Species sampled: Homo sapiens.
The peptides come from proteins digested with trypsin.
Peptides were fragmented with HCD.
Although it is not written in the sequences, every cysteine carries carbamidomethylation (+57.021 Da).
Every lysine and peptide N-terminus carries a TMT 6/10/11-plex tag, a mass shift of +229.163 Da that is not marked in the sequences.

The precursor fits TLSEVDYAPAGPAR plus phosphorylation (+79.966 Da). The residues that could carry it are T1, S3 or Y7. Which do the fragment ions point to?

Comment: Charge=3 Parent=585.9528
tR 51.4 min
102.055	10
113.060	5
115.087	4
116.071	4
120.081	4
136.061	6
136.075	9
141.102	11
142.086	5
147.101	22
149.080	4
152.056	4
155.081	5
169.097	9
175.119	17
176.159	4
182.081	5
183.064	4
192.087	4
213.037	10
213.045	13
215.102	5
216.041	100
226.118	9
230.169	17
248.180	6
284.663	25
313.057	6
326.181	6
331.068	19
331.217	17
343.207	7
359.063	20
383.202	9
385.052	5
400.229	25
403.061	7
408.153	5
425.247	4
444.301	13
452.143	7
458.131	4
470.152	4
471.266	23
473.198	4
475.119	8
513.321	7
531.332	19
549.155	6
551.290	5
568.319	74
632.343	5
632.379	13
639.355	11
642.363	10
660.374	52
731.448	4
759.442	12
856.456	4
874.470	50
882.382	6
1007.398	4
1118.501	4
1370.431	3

Localization to Y7 is in line with b3 at 531.332, b4 at 660.374 and b6 at 874.470; localization to S3 is not. The observation of b3 at 531.332, b4 at 660.374 and b6 at 874.470 is consistent with Y7 and inconsistent with T1. It sits on Y7: TLSEVDY(+79.97)APAGPAR.

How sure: almost certain, 99%
Assignments: [(102.055, "imm E"), (136.075, "imm Y"), (141.102, "int AP-CO"), (155.081, "int GP"), (169.097, "int AP"), (175.119, "y1"), (215.102, "int VD"), (216.041, "imm Y(ph)"), (226.118, "int PAG"), (230.169, "tag ion"), (284.663, "y6^2"), (326.181, "y3-NH3"), (331.068, "int DY(+79.97)-CO"), (331.217, "b1"), (343.207, "y3"), (359.063, "int DY(+79.97)"), (383.202, "y4-NH3"), (400.229, "y4"), (444.301, "b2"), (458.131, "int VDY(+79.97)"), (471.266, "y5"), (513.321, "b3-H2O"), (531.332, "b3"), (551.290, "y6-NH3"), (568.319, "y6"), (632.379, "a4"), (639.355, "y7"), (642.363, "b4-H2O"), (660.374, "b4"), (731.448, "a5"), (759.442, "b5"), (856.456, "b6-H2O"), (874.470, "b6"), (882.382, "y8")]